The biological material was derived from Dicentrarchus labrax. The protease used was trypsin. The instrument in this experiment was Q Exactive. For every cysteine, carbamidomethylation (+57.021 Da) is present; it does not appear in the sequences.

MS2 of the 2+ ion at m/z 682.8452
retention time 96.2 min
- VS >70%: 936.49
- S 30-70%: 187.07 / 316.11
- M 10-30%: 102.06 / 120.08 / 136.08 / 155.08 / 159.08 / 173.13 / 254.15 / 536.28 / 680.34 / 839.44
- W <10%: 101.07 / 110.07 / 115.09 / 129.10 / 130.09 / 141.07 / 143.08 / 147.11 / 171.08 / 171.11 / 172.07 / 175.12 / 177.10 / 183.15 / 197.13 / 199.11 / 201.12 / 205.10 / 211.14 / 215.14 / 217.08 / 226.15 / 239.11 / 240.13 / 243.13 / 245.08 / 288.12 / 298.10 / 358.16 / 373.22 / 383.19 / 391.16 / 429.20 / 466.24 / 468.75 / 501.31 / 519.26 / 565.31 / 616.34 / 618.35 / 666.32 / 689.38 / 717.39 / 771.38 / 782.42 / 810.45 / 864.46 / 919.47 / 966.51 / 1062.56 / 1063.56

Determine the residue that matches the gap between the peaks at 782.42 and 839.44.
The two peaks differ by 57.02; this matches glycine (G), residue mass 57.02.

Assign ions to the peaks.
102.06 = immonium E, 120.08 = immonium F, 136.08 = immonium Y, 155.08 = internal PG, 159.08 = a2, 175.12 = y1, 183.15 = internal LP-CO, 187.07 = b2, 211.14 = internal LP, 215.14 = internal EL-CO, 217.08 = internal DE-CO, 243.13 = internal EL, 245.08 = internal DE, 254.15 = internal PGV, 288.12 = a3, 298.10 = b3-H2O, 316.11 = b3, 358.16 = internal DEL, 429.20 = b4, 468.75 = y8^2, 519.26 = y4-NH3, 536.28 = y4, 666.32 = y5-NH3, 782.42 = y6, 839.44 = y7, 919.47 = y8-NH3, 936.49 = y8

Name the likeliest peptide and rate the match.
ADELPGVFPYTR
Posterior probability: 0.99
Close rivals: nothing close

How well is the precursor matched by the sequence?
Theory gives m/z 682.8459; the error is then -1.0 ppm.

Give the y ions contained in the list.
y1, y4, y6, y7 and y8.

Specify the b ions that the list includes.
b2, b3 and b4.